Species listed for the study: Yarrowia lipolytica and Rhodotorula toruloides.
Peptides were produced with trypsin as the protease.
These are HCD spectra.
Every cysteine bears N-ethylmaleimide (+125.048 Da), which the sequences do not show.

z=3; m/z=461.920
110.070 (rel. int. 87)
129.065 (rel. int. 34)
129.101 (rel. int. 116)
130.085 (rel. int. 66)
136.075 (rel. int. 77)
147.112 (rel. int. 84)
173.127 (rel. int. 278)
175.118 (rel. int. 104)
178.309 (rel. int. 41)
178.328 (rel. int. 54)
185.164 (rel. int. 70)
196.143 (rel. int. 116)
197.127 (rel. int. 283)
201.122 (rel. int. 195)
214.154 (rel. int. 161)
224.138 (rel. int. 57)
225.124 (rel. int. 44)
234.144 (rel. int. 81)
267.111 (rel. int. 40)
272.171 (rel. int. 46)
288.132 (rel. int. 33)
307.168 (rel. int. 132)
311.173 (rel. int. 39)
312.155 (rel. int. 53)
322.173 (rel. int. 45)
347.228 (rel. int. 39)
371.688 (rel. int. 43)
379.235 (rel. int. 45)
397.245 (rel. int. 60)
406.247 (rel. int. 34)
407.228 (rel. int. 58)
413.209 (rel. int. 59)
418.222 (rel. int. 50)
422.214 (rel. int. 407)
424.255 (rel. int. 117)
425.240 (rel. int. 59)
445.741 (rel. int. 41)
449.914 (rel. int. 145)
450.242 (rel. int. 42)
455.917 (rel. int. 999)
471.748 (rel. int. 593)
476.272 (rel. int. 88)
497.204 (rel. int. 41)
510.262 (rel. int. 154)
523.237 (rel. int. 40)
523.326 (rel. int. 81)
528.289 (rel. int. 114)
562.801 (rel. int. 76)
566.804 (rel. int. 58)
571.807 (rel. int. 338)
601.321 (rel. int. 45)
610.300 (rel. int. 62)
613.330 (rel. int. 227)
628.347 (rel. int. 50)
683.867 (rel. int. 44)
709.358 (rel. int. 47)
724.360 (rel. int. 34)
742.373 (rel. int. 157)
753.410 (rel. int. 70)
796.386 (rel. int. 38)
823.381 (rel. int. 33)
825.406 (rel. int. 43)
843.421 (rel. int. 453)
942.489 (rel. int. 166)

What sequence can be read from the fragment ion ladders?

In neutral form, the 3+ precursor at m/z 461.920 has a mass of 1382.738 Da.

Reading from the C-terminal end, the y series starts at water plus a proton (19.018):
y1 147.112: +128.094 = K
y2 234.144: +87.032 = S
y3 347.228: +113.084 = L/I
y4 476.272: +129.044 = E
y5 613.330: +137.058 = H
y6 742.373: +129.043 = E
y7 843.421: +101.048 = T
y8 942.489: +99.068 = V
End of the y ladder to MH+: 441.26 = residues not identified by this step

Sequence with mass gaps: <441.26>VTEHELSK. Leu and Ile weigh the same, so both are written L.

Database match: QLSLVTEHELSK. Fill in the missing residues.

- QLSL: calculated 441.259, observed 441.26
The peptide's calculated mass is 1382.741 Da.

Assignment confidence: 0.99
Peak assignments: 455.917 parent-H2O+++, 471.748 y8++, 843.421 y7, 422.214 y7++, 571.807 y10++, 173.127 LS-CO internal, 613.330 y5, 201.122 LS internal, 942.489 y8, 214.154 a2, 742.373 y6, 510.262 b9-H2O++, 307.168 y5++, 424.255 b4-H2O, 129.101 y1-H2O, 528.289 y9++, 476.272 y4, 110.070 H immonium, 147.112 y1, 523.326 b5-H2O, 234.144 y2, 562.801 y10-H2O++, 753.410 b7-H2O, 130.085 y1-NH3, 425.240 b4-NH3, 413.209 y7-H2O++, 566.804 b10-H2O++, 224.138 b2-H2O, 312.155 b3-NH3, 628.347 y11++, 225.124 b2-NH3, 825.406 y7-H2O, 371.688 y6++, 445.741 b8-H2O++, 311.173 b3-H2O, 347.228 y3, 724.360 y6-H2O